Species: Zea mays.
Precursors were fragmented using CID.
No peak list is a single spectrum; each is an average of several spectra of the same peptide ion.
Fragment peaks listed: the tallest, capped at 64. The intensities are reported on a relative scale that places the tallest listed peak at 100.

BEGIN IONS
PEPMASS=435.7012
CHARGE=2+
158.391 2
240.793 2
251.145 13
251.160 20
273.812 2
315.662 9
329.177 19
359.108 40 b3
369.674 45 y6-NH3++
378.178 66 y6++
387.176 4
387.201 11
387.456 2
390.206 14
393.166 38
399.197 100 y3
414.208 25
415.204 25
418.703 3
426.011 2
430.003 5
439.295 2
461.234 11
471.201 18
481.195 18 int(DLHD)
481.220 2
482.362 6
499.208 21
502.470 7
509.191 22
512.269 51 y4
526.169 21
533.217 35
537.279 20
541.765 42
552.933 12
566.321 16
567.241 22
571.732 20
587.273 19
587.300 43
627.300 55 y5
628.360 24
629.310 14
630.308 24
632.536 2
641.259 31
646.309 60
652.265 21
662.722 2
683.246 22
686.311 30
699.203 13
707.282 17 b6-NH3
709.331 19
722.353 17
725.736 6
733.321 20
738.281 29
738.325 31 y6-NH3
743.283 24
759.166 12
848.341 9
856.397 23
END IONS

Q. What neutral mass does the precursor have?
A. 869.388 Da, the result of (m/z minus 1.00728) times 2.

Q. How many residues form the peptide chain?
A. The peptide has 7 residues.

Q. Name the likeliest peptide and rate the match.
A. DQDLHDK
Chance of being right: 0.98

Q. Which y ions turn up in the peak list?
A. y3, y4, y5 and y6.

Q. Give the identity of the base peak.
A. The peak at m/z 399.197 comes from y3, that is, the last 3 residues (HDK), charge 1+.

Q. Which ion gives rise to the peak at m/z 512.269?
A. Peak m/z 512.269 -> y4: the last 4 residues (LHDK), charge 1+.